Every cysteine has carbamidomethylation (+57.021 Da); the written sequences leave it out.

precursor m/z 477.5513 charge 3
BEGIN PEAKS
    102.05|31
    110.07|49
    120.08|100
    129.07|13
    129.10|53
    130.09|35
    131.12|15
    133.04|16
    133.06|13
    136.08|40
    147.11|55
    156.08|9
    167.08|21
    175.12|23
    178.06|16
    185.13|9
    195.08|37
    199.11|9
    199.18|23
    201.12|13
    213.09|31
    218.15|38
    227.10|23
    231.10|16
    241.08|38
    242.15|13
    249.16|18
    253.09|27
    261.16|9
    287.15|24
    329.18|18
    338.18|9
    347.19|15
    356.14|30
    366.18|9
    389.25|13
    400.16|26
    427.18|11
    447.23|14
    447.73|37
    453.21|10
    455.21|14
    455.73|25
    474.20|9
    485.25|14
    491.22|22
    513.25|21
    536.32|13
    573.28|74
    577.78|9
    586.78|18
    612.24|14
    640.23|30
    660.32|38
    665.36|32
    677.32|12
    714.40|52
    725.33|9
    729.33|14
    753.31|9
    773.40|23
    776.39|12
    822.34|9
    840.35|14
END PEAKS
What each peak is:
120.08: immonium F
573.28: y5
147.11: y1
129.10: y1-H2O
110.07: immonium H
218.15: y2
660.32: y6
241.08: b2-H2O
130.09: y1-NH3
102.05: a1
356.14: PEE internal
640.23: b5-H2O
253.09: DH internal
400.16: FDH internal
455.73: y8^2
287.15: y5^2
227.10: PE internal
773.40: y7
513.25: y9^2
329.18: y3-H2O
586.78: y10^2
231.10: a2
347.19: y3
840.35: b7-H2O
201.12: y2-NH3
427.18: PEEA internal
453.21: DHLS internal
753.31: b6-H2O
577.78: y10-H2O^2
199.11: PE-CO internal
338.18: HLS internal
366.18: DHL internal
Best hit: EEFDHLSPEEAK
Conf.: 99%
Modifications: none | Molecular formula: C62H91N15O24 | Theoretical neutral mass: 1429.6361 Da | Error: -2.8 ppm | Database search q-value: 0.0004 | From protein: Reticulocalbin-3 (LOC116294961, A0A6P8HQ76) | Position in protein: 60-71

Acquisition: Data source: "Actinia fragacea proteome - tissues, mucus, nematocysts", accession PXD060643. Sample organism: Actinia fragacea. Sample details: extract: SDT buffer protein extract, trypsin digest. Protease used: trypsin. Spectra were acquired by HCD fragmentation; the instrument was Q Exactive HF.